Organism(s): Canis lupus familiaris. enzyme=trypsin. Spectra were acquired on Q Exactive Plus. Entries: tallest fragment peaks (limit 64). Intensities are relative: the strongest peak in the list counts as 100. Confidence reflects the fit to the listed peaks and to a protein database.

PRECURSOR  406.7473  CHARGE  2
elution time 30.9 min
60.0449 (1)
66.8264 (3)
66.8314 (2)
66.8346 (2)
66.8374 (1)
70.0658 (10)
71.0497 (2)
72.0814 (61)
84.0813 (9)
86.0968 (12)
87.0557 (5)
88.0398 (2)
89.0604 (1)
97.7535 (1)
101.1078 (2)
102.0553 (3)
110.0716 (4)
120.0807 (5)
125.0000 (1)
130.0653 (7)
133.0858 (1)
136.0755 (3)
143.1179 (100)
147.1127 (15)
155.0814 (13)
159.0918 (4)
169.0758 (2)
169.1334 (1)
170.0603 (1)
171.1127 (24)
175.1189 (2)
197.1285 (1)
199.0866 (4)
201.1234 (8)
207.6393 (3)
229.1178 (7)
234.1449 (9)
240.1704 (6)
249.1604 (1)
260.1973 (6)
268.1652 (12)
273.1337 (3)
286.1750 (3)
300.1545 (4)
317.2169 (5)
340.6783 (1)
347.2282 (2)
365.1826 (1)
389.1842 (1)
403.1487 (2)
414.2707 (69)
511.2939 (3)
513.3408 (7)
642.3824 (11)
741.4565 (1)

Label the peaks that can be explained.
147.1127 = y(1) +K, 260.1973 = y(2) +L, 317.2169 = y(3) +G, 414.2707 = y(4) +P, 207.6393 = y(4)²⁺, 513.3408 = y(5) +V, 642.3824 = y(6) +E, 741.4565 = y(7) +V, 171.1127 = b(2) +AV, 300.1545 = b(3) +E, 143.1179 = a(2), 155.0814 = int PG, 169.1334 = int VP-CO, 197.1285 = int VP, 201.1234 = int VE-CO, 229.1178 = int VE, 268.1652 = int PGL, 70.0658 = imm(P), 72.0814 = imm(V), 84.0813 = imm(K-NH3), 86.0968 = imm(L/I), 101.1078 = imm(K), 102.0553 = imm(E)

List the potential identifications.
AVEVPGLK
Reliability: 0.99